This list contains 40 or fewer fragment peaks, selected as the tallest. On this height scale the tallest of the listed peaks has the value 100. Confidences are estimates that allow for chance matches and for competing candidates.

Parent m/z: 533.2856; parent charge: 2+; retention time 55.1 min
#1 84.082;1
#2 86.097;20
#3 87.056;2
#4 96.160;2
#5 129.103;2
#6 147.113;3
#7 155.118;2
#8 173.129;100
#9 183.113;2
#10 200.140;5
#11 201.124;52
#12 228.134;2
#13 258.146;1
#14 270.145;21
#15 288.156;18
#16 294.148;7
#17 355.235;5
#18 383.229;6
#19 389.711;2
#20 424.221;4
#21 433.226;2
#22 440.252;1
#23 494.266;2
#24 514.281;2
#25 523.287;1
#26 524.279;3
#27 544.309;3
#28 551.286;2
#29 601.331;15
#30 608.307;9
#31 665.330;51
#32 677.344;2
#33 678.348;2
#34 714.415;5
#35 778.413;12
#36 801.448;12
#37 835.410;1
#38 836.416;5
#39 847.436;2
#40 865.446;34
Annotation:
ion	m/z
y1 +K	147.113
y2 +M(ox)	294.148
y4 +SI	494.266
y5 +G	551.286
y6 +G	608.307
y7 +G	665.330
y8 +L	778.413
y8^2	389.711
y9 +S	865.446
y9^2	433.226
b2 +SL	201.124
b3 +S	288.156
y1-H2O	129.103
y6-CH4SO	544.309
y7-CH4SO	601.331
y8-CH4SO	714.415
y9-CH4SO	801.448
y9-H2O	847.436
y9-H2O^2	424.221
b2-H2O	183.113
b3-H2O	270.145
b4-H2O	383.229
b5-H2O	440.252
a2	173.129
prec-H2O^2	524.279
LGG internal	228.134
SLG internal	258.146
imm. K-NH3	84.082
imm. L/I	86.097
Peptide: SLSLGGGSIM(ox)K (prob. 99%)
Modified residues: oxidation on M10 | Molecular formula: C44H80N12O16S | Calculated monoisotopic mass: 1064.5536 Da | Explained intensity: 93% | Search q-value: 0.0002 | Protein: Replication protein A 70 kDa DNA-binding subunit (RPA1, Q24492) | Protein positions: 375-385 | Observed mass: 1064.557 Da

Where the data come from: Sample: Drosophila melanogaster. Cleavage enzyme: trypsin. Spectra from Q Exactive Plus, fragmentation method HCD.